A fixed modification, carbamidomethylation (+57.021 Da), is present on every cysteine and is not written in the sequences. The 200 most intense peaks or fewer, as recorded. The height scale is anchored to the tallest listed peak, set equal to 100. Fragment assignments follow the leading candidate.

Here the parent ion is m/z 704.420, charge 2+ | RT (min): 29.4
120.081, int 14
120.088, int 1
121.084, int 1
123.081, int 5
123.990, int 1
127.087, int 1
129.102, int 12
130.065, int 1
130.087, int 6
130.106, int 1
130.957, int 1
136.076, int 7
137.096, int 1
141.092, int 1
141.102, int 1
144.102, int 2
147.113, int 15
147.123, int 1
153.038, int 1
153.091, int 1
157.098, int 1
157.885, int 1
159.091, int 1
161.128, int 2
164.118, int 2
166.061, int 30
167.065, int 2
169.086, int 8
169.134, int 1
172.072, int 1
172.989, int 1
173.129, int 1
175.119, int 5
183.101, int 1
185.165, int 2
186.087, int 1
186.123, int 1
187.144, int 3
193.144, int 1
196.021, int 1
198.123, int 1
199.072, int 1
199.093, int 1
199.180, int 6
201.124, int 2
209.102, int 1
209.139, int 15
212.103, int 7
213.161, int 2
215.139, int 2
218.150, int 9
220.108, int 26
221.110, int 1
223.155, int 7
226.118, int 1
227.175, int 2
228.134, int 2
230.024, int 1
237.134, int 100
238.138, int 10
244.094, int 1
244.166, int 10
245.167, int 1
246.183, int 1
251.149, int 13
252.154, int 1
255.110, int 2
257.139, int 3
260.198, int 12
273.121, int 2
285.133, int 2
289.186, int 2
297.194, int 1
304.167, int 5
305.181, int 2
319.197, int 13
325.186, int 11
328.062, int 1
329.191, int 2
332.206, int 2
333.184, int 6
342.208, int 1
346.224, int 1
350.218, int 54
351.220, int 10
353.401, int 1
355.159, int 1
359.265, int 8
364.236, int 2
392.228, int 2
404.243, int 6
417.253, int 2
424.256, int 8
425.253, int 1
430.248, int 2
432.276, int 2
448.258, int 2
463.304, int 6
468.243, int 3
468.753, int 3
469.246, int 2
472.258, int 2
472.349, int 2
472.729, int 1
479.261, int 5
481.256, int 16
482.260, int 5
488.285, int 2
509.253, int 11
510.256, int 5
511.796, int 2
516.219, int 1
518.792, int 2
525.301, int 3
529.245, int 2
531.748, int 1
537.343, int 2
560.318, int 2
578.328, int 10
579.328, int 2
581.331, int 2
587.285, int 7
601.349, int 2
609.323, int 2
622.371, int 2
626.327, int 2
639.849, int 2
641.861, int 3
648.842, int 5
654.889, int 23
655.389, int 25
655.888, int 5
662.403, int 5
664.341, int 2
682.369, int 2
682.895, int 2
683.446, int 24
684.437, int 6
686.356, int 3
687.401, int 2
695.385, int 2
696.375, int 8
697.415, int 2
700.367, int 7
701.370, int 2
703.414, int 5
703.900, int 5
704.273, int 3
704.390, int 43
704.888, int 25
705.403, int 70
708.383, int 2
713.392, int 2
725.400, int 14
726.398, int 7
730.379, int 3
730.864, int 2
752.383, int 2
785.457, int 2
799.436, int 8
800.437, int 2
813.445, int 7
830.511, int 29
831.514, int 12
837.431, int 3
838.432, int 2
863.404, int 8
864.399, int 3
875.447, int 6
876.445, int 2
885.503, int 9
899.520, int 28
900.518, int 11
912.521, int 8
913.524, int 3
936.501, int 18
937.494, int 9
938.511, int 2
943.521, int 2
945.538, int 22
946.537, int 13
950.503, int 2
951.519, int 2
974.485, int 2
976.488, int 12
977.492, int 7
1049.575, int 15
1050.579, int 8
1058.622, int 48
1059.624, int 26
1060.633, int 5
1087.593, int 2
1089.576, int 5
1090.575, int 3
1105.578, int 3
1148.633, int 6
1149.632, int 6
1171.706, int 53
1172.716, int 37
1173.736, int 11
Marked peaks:
147.113: y1
260.198: y2
359.265: y3
472.349: y4
683.446: y6
830.511: y7
945.538: y8
1058.622: y9
1171.706: y10
654.889: y11++
237.134: b2
350.218: b3
463.304: b4
578.328: b5
725.400: b6
936.501: b8
468.753: b8++
1049.575: b9
1148.633: b10
129.102: y1-H2O
130.087: y1-NH3
332.206: b3-H2O
560.318: b5-H2O
622.371: b11-H2O++
209.139: a2
185.165: int(IV-CO)
199.180: int(LL-CO)
212.103: int(PN)
213.161: int(IV)
223.155: int(HL-CO)
227.175: int(LL)
228.134: int(NI)
251.149: int(HL)
325.186: int(PNI)
364.236: int(HLL)
424.256: int(PNIV)
472.258: int(FPNI)
479.261: int(HLLD)
537.343: int(PNIVI)
120.081: imm F
121.084: imm F iso1
130.106: y1-H2O iso1
238.138: b2 iso1
252.154: int(HL) iso1
351.220: b3 iso1
579.328: b5 iso1
655.389: y11++ iso1
655.888: y11++ iso2
726.398: b6 iso1
831.514: y7 iso1
946.537: y8 iso1
1050.579: b9 iso1
1059.624: y9 iso1
1060.633: y9 iso2
1149.632: b10 iso1
1172.716: y10 iso1
Putative peptide: VHLLDFPNIVIK
Est. probability: 99%
Modifications: none | Elemental formula: C68H110N16O16 | Theoretical neutral mass: 1406.8286 Da | Intensity explained: 53% | Bond coverage: 10 of 11

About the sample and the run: Species: Homo sapiens. Experimental condition: run type: fraction series; strain: HEK293; material: cells; fraction: 15. Precursor fragmentation: HCD.